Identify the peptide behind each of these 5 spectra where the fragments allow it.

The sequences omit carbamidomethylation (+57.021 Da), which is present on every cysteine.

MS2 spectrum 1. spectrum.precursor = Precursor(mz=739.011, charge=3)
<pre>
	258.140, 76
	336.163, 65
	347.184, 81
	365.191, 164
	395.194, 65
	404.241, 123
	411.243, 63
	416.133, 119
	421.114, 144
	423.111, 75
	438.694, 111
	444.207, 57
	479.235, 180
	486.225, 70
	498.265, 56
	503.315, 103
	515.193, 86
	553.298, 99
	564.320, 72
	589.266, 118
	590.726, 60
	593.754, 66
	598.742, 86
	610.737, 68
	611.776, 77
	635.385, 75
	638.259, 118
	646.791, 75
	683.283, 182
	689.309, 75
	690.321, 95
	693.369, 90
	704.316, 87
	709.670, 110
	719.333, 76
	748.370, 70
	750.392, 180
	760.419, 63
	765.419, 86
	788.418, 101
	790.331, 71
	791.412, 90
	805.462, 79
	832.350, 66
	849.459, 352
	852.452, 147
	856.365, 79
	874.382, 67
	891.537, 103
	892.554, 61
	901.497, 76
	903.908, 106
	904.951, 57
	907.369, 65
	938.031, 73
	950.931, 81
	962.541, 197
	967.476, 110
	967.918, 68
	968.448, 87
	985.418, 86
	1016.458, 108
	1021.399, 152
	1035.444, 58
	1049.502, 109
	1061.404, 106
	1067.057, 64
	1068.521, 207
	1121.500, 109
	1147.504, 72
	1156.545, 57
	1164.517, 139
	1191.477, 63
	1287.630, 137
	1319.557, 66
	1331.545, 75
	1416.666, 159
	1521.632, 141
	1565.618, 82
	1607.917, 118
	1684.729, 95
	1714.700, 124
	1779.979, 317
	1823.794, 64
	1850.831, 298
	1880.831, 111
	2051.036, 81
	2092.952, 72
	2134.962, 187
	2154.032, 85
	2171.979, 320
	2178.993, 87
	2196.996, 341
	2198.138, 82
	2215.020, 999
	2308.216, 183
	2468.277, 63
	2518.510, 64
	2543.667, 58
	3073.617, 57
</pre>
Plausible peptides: none found

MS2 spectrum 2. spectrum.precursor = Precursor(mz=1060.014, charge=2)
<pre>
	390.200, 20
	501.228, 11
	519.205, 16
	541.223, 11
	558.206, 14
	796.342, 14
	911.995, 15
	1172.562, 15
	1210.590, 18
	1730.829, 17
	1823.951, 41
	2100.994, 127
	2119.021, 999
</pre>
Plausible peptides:
#1 EFLENYLLTDEGLEAVNK with a sodium ion in place of a proton (+21.982 Da); the site is not settled: 40%
Peak assignments:
mz,ion
390.200,b3
501.228,b4-H2O
796.342,b6
1210.590,y11
2119.021,precursor

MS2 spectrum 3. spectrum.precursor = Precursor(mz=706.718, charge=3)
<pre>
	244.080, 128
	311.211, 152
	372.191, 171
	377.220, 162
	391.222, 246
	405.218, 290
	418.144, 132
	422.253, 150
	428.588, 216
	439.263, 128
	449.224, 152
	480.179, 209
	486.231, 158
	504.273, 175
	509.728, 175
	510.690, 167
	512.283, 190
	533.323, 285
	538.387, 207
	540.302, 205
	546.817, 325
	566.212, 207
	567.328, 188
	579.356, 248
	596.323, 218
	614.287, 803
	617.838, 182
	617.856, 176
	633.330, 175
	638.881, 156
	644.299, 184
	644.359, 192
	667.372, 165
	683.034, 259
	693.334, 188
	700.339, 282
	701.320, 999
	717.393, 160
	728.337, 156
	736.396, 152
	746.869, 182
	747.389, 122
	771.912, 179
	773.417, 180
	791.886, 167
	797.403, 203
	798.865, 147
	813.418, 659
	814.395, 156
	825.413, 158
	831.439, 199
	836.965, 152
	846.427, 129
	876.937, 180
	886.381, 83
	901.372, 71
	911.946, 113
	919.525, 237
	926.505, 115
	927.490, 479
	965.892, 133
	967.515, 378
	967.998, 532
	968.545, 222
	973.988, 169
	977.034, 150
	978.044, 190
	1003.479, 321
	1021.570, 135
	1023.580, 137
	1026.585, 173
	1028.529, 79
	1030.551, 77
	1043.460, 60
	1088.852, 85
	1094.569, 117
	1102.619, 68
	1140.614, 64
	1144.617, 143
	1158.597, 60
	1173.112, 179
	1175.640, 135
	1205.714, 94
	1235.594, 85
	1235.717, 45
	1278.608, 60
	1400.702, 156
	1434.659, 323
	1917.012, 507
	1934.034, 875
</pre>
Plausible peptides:
#1 ALPGHLKPFETLLSQN[Ammonia-loss]QGGK: 20%
#2 ALPGHLKPFETLLSQNQ[Ammonia-loss]GGK: 15%
Peak assignments for the first candidate:
mz,ion
372.191,y4-NH3
486.231,y5
596.323,b11^2
614.287,y6
644.359,b12-NH3^2
683.034,y19^3
701.320,y7
813.418,y15-NH3^2
814.395,y8
927.490,y9
967.515,y18^2
1028.529,y10
1917.012,y18-NH3
1934.034,y18

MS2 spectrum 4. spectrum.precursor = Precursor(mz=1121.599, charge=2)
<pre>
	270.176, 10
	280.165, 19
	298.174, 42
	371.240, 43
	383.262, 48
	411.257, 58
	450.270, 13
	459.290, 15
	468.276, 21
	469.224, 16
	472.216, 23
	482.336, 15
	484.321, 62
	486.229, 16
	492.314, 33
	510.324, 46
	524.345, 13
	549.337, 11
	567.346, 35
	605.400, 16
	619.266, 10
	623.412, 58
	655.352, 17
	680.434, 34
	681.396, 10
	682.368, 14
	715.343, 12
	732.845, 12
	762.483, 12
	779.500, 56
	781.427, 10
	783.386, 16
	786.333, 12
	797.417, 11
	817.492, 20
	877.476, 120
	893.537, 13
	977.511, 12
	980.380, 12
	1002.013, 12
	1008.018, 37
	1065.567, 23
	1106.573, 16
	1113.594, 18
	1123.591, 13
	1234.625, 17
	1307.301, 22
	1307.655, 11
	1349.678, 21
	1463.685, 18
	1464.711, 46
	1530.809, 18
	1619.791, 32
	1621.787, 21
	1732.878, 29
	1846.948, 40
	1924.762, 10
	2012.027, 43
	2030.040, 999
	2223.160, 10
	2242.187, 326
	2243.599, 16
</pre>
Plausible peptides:
#1 IVPSIIGVNN[Deamidated]QECGYILPVR: 80%
#2 IVPSIIGVN[Deamidated]NQECGYILPVR: 15%
Species: Mus musculus
Peak assignments for the first candidate:
mz,ion
280.165,internal-PSI-H2O
298.174,internal-PSI
371.240,y3
383.262,internal-IIGV
411.257,internal-PSII
482.336,a5
484.321,y4
492.314,b5-H2O
510.324,b5
567.346,internal-PSIIGV
605.400,b6-H2O
623.412,b6
680.434,b7
779.500,b8
817.492,y7
893.537,b9
977.511,y8
1106.573,y9
1234.625,y10
1349.678,y11
1463.685,y12
1464.711,b14-H2O
1619.791,y14
1732.878,y15
2012.027,y18-H2O
2030.040,y18
2242.187,precursor

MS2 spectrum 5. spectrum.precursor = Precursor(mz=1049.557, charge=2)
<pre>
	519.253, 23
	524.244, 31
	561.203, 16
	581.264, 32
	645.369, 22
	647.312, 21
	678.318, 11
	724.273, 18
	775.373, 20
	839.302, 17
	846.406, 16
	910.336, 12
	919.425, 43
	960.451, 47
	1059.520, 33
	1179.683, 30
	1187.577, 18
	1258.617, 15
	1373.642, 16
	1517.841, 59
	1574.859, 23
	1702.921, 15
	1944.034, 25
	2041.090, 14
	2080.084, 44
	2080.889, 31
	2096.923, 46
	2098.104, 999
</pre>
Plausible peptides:
#1 GPP[Oxidation]GAQGPPGSPGPLGIAGLTGAR: 35%
Peak assignments:
mz,ion
524.244,b6
581.264,b7
645.369,y7
678.318,b8
775.373,b9
919.425,b11
1179.683,y13
1517.841,y17
1574.859,y18
1702.921,y19
1944.034,y22
2041.090,y23
2098.104,precursor

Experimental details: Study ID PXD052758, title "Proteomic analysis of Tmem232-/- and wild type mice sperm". Sample organism: Mus musculus. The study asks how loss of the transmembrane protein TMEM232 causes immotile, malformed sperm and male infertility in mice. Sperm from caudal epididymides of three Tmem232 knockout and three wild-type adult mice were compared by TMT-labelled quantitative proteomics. Digestion enzyme: trypsin. Mass spectrometer used: timsTOF Pro. Multiply charged fragments may be listed at their singly charged m/z, since the data were charge-deconvoluted.